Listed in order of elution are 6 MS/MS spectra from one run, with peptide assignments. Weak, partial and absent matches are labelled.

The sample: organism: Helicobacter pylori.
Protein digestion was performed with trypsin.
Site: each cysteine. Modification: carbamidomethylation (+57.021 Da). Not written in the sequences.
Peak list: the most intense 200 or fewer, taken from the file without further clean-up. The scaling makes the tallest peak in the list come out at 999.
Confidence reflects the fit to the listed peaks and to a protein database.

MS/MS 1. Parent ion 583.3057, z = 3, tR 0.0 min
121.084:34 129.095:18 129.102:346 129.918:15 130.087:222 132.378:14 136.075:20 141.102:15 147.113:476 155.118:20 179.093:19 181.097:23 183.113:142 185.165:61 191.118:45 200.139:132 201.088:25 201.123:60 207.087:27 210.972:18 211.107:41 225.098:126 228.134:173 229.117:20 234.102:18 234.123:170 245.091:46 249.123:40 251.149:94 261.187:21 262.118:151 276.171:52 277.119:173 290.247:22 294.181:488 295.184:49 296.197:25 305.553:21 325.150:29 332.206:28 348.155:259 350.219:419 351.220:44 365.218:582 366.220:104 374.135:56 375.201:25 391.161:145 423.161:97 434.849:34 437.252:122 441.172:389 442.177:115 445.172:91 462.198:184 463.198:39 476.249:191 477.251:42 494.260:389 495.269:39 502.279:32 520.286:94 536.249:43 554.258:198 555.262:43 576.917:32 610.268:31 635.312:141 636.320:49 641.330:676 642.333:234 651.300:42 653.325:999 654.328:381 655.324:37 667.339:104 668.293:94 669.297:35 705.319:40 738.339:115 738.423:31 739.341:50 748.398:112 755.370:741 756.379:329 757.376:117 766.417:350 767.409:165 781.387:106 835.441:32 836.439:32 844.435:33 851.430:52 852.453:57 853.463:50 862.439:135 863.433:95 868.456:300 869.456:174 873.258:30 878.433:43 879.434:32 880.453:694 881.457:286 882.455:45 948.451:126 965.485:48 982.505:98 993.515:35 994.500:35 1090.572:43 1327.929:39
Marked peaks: 147.113 y1, 294.181 y2, 365.218 y3, 183.113 y3²⁺, 494.260 y4, 641.330 y5, 755.370 y6, 868.456 y7, 982.505 y8, 350.219 b3, 437.252 b4, 653.325 b6, 766.417 b7, 880.453 b8, 129.102 y1-H2O, 130.087 y1-NH3, 276.171 y2-H2O, 476.249 y4-H2O, 738.339 y6-NH3, 851.430 y7-NH3, 332.206 b3-H2O, 520.286 b5-H2O, 635.312 b6-H2O, 748.398 b7-H2O, 862.439 b8-H2O, 185.165 a2, 852.453 a8, 200.139 int. LN-CO, 201.088 int. EA, 201.123 int. DL-CO, 207.087 int. HS-H2O, 225.098 int. HS, 228.134 int. LN, 229.117 int. DL, 234.123 int. NF-CO, 249.123 int. FE-CO, 251.149 int. LH, 262.118 int. NF, 277.119 int. FE, 348.155 int. FEA, 375.201 int. LNF, 391.161 int. NFE, 441.172 int. HSTD, 462.198 int. NFEA, 295.184 y2 isotope, 351.220 b3 isotope, 366.220 y3 isotope, 442.177 int. HSTD isotope, 463.198 int. NFEA isotope, 477.251 y4-H2O isotope, 636.320 b6-H2O isotope, 642.333 y5 isotope, 654.328 b6 isotope, 739.341 y6-NH3 isotope, 756.379 y6 isotope, 757.376 y6 2nd isotope, 853.463 a8 isotope, 869.456 y7 isotope, 881.457 b8 isotope, 882.455 b8 2nd isotope
Likeliest peptide: VLHSTDLNLNFEAFK
ID confidence: near certain, 99%

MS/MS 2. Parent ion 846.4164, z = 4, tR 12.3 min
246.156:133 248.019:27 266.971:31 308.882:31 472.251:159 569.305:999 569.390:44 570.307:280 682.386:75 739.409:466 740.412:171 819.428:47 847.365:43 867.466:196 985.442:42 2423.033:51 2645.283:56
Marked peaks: 246.156 y2, 472.251 y4, 569.305 y5, 682.386 y6, 739.409 y7, 867.466 y8, 570.307 y5 isotope, 740.412 y7 isotope
Likeliest peptide: ETLDQEPRPDFEQNLATTTTDIQGLPPEAR
ID confidence: toss-up, 60%

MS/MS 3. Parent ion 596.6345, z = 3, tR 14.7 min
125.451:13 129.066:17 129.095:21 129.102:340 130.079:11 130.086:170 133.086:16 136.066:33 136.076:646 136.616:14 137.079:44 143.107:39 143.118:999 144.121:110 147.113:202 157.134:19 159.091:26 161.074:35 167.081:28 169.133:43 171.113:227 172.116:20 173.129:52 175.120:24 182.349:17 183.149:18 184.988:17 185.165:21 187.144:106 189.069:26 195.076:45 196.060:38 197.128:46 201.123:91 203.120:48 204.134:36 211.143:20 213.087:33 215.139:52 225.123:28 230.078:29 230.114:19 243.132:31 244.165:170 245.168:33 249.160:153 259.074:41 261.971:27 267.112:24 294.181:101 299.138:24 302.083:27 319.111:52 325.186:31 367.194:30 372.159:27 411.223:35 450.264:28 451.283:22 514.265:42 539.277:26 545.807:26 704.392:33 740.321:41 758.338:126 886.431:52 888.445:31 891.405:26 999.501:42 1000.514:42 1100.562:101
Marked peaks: 147.113 y1, 367.194 y3, 514.265 y4, 758.338 y6, 886.431 y7, 1100.562 y9, 171.113 b2, 129.102 y1-H2O, 130.086 y1-NH3, 740.321 y6-H2O, 143.118 a2, 187.144 int. TI-CO, 197.128 int. TI-H2O, 215.139 int. TI, 225.123 int. LE-H2O, 230.114 int. QT, 243.132 int. LE, 136.076 imm. Y, 137.079 imm. Y isotope, 144.121 a2 isotope, 172.116 b2 isotope
Likeliest peptide: GLEM(ox)LQTIKDEFGYK
ID confidence: near certain, 99%

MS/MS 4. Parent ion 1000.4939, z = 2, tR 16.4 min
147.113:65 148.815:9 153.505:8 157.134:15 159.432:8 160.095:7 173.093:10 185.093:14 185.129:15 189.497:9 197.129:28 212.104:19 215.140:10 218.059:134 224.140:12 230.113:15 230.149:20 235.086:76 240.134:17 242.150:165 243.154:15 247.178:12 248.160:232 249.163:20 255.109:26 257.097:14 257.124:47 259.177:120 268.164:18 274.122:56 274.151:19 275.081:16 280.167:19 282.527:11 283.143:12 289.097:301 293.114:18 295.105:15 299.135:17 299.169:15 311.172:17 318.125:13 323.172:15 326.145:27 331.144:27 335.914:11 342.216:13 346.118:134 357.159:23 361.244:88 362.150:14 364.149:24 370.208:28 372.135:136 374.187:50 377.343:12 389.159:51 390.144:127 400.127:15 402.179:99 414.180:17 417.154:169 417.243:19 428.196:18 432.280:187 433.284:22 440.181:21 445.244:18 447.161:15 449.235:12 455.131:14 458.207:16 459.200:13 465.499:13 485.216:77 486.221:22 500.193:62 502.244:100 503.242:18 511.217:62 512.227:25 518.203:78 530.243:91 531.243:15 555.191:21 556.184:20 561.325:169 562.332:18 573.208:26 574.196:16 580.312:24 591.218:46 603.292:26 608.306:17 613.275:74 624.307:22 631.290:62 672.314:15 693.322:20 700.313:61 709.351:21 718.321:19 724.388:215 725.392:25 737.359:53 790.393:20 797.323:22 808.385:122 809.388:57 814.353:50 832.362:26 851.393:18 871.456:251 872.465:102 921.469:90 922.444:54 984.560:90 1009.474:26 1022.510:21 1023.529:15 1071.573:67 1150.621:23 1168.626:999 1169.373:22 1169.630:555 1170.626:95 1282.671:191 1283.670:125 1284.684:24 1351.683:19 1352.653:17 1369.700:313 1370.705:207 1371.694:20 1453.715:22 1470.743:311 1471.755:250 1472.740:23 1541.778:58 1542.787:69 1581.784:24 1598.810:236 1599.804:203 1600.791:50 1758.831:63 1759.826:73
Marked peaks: 147.113 y1, 248.160 y2, 361.244 y3, 432.280 y4, 561.325 y5, 724.388 y6, 871.456 y7, 1071.573 y9, 1168.626 y10, 1282.671 y11, 1369.700 y12, 1470.743 y13, 1541.778 y14, 1598.810 y15, 1758.831 y16, 242.150 b3, 402.179 b4, 459.200 b5, 530.243 b6, 631.290 b7, 718.321 b8, 832.362 b9, 230.149 y2-H2O, 1150.621 y10-H2O, 1351.683 y12-H2O, 1453.715 y13-NH3, 1581.784 y15-NH3, 224.140 b3-H2O, 512.227 b6-H2O, 613.275 b7-H2O, 700.313 b8-H2O, 814.353 b9-H2O, 374.187 a4, 502.244 a6, 603.292 a7, 157.134 int. AI-CO, 173.093 int. AT, 185.093 int. PS, 185.129 int. AI, 197.129 int. IT-H2O, 212.104 int. NP, 215.140 int. IT, 218.059 int. CG, 230.113 int. GAT, 274.122 int. IC, 289.097 int. CGA, 293.114 int. YE, 299.135 int. SNP, 331.144 int. ICG, 364.149 int. YEA, 390.144 int. CGAT, 440.181 int. FYE, 445.244 int. PSLF, 511.217 int. FYEA, 608.306 int. PSLFY, 243.154 b3 isotope, 249.163 y2 isotope, 433.284 y4 isotope, 531.243 b6 isotope, 562.332 y5 isotope, 725.392 y6 isotope, 872.465 y7 isotope, 1169.630 y10 isotope, 1170.626 y10 2nd isotope, 1283.670 y11 isotope, 1284.684 y11 2nd isotope, 1370.705 y12 isotope, 1471.755 y13 isotope, 1542.787 y14 isotope, 1599.804 y15 isotope, 1759.826 y16 isotope
Likeliest peptide: GAICGATSNPSLFYEAITK
ID confidence: near certain, 99%

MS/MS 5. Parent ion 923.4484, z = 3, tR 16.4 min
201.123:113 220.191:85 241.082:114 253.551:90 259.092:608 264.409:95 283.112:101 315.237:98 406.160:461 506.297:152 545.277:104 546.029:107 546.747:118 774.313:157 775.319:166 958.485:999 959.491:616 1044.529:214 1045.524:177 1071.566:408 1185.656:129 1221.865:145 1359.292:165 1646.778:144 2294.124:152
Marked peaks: 506.297 y4, 1044.529 y10, 259.092 b2, 406.160 b3, 1646.778 y15-NH3, 241.082 b2-H2O, 1045.524 y10 isotope
Likeliest peptide: EEFVLSPM(ox)VGTFYHAPSPGAEPYVK
ID confidence: toss-up, 60%

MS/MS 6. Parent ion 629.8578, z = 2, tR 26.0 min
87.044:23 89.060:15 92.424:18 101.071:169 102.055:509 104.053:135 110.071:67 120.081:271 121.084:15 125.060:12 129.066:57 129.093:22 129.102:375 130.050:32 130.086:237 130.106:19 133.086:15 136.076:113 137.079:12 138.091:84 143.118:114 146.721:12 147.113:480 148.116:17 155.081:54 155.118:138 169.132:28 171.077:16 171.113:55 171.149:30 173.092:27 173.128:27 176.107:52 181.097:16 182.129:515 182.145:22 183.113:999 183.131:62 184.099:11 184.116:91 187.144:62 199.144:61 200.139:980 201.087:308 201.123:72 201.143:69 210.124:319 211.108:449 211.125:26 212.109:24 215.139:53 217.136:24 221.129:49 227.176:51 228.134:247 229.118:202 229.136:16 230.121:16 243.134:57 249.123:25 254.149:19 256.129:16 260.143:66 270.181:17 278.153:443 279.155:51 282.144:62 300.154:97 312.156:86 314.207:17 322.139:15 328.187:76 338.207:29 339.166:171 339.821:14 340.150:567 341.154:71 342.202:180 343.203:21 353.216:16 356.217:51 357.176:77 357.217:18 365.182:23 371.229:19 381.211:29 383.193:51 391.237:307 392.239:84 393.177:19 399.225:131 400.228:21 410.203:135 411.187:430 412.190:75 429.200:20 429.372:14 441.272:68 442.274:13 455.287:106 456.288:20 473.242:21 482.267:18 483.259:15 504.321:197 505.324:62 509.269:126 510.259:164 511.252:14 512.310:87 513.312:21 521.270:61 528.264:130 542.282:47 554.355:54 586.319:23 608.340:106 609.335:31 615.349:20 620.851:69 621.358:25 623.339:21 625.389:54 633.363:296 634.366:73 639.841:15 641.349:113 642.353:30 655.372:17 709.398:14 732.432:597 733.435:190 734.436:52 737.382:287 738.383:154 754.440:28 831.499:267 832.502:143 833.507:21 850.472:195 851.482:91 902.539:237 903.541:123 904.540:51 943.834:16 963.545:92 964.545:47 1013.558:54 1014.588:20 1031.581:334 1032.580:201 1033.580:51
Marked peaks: 147.113 y1, 278.153 y2, 391.237 y3, 504.321 y4, 633.363 y5, 732.432 y6, 831.499 y7, 902.539 y8, 1031.581 y9, 228.134 b2, 357.176 b3, 129.102 y1-H2O, 130.086 y1-NH3, 260.143 y2-H2O, 615.349 y5-H2O, 210.124 b2-H2O, 211.108 b2-NH3, 339.166 b3-H2O, 340.150 b3-NH3, 410.203 b4-H2O, 411.187 b4-NH3, 509.269 b5-H2O, 510.259 b5-NH3, 608.340 b6-H2O, 737.382 b7-H2O, 850.472 b8-H2O, 963.545 b9-H2O, 101.071 a1, 200.139 a2, 620.851 precursor-H2O²⁺, 143.118 int. AV-CO, 171.113 int. AV, 171.149 int. VV-CO, 173.092 int. EA-CO, 199.144 int. VV, 201.087 int. EA, 201.123 int. VE-CO, 215.139 int. EI-CO, 227.176 int. IL, 229.118 int. VE, 243.134 int. EI, 270.181 int. AVV, 282.144 int. VEA-H2O, 300.154 int. VEA, 328.187 int. VVE, 338.207 int. EIL-H2O, 342.202 int. VEI, 356.217 int. EIL, 399.225 int. VEAV, 441.272 int. VVEI, 455.287 int. VEIL, 102.055 imm. E, 104.053 imm. M, 130.106 y1-H2O isotope, 148.116 y1 isotope, 201.143 a2 isotope, 211.125 b2-H2O isotope, 212.109 b2-NH3 isotope, 229.136 b2 isotope, 230.121 int. VE isotope, 279.155 y2 isotope, 341.154 b3-NH3 isotope, 343.203 int. VEI isotope, 392.239 y3 isotope, 400.228 int. VEAV isotope, 412.190 b4-NH3 isotope, 442.274 int. VVEI isotope, 456.288 int. VEIL isotope, 505.324 y4 isotope, 621.358 precursor-H2O²⁺ isotope, 634.366 y5 isotope, 733.435 y6 isotope, 734.436 y6 2nd isotope, 738.383 b7-H2O isotope, 832.502 y7 isotope, 833.507 y7 2nd isotope, 851.482 b8-H2O isotope, 903.541 y8 isotope, 904.540 y8 2nd isotope, 964.545 b9-H2O isotope, 1032.580 y9 isotope, 1033.580 y9 2nd isotope
Likeliest peptide: QVEAVVEILMK
ID confidence: near certain, 99%